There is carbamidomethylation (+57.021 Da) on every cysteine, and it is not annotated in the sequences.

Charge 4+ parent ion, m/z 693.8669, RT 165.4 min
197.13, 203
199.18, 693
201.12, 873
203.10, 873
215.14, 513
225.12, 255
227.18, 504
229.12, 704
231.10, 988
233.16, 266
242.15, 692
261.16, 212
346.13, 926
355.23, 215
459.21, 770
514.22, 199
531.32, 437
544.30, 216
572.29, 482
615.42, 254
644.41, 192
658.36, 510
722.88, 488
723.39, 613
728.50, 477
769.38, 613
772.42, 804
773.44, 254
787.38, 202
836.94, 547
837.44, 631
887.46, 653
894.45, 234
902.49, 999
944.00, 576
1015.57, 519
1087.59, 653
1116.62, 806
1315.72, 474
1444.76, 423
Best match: TEDLIQSVLTEVEAQTIEELKQQK [high, 99%]
Modifications: none
Elemental formula: C119H202N30O45
Calculated mass: 2771.4440 Da
Intensity explained: 85%
Backbone bonds with an ion: 17 of 23
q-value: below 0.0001
Residues whose order the peaks leave open: T1-E2, Q6-S7, A14-Q15, K21-K24
Assigned peaks:
197.13, 203 "int LT-18"
199.18, 693 "int LI-28"
201.12, 873 "int DL-28"
203.10, 873 "a(2)"
215.14, 513 "int LT"
225.12, 255 "?"
227.18, 504 "int LI"
229.12, 704 "int DL"
231.10, 988 "b(2)"
233.16, 266 "?"
242.15, 692 "int IQ"
261.16, 212 "?"
346.13, 926 "b(3)"
355.23, 215 "int LIQ"
459.21, 770 "b(4)"
514.22, 199 "?"
531.32, 437 "y(4)"
544.30, 216 "a(5)"
572.29, 482 "b(5)"
615.42, 254 "?"
644.41, 192 "y(5)"
658.36, 510 "y(11)^2+"
722.88, 488 "y(12)^2+"
723.39, 613 "?"
728.50, 477 "?"
769.38, 613 "b(7)-18"
772.42, 804 "y(13)^2+"
773.44, 254 "y(6)"
787.38, 202 "b(7)"
836.94, 547 "y(14)^2+"
837.44, 631 "y(14)^2+ M+1"
887.46, 653 "y(15)^2+"
894.45, 234 "?"
902.49, 999 "y(7)"
944.00, 576 "y(16)^2+"
1015.57, 519 "y(8)"
1087.59, 653 "?"
1116.62, 806 "y(9)"
1315.72, 474 "y(11)"
1444.76, 423 "y(12)"

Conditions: Sample source (organism): Mus musculus. The sample: material: whole brain; genotype: wild type (Grb2 fl/fl control). Digestion enzyme: trypsin. MS/MS on Q Exactive Plus, fragmentation by HCD.